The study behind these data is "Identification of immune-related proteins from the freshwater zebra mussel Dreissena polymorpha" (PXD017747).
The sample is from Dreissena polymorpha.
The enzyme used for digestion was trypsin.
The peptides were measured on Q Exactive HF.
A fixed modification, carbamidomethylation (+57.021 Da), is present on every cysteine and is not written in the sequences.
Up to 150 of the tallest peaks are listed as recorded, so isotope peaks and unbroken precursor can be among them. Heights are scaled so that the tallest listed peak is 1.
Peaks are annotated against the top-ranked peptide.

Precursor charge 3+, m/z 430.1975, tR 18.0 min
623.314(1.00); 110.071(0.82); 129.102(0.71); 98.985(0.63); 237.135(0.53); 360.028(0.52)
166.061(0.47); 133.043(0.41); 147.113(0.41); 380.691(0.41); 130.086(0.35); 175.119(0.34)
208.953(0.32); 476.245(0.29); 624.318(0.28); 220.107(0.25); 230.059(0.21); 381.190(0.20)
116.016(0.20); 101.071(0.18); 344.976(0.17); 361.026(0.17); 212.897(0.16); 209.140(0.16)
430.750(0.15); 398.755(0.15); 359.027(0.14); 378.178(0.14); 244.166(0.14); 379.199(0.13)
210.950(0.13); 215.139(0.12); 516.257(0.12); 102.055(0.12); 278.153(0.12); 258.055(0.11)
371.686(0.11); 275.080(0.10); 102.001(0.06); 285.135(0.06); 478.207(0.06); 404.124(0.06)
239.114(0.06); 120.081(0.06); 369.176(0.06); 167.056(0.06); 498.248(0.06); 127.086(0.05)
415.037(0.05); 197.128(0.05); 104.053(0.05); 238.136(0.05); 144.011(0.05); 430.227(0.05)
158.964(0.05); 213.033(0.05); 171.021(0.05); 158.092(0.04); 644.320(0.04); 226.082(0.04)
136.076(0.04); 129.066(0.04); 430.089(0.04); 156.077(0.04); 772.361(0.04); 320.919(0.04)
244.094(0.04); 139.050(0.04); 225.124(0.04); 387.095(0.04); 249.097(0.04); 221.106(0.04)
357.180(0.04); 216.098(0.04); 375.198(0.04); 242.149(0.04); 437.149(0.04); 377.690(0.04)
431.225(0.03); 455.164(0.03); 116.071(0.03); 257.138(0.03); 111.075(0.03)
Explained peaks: 147.113 [y_1 +K] | 278.153 [y_2 +M] | 379.199 [y_3 +T] | 516.257 [y_4 +H] | 644.320 [y_5 +Q] | 275.080 [b_2 +CN] | 404.124 [b_3 +E] | 129.102 [y_1-H2O] | 130.086 [y_1-NH3] | 498.248 [y_4-H2O] | 377.690 [y_6-H2O^2] | 378.178 [y_6-NH3^2] | 258.055 [b_2-NH3] | 387.095 [b_3-NH3] | 133.043 [a_1] | 101.071 [Q immonium] | 102.055 [E immonium] | 104.053 [M immonium] | 110.071 [H immonium] | 111.075 [H immonium+i]
Potential peptides:
1. CNELQQHTMK | 0.99
PTMs: only the fixed ones | Mass error: +0.5 ppm | Explained intensity: 31% | Protein: Uncharacterized protein (DPMN_167084, A0A9D4EY43) | Protein positions: 639-648 | Measured neutral mass: 1287.571 Da | Order not shown by the fragments: C1-N2, L4-Q5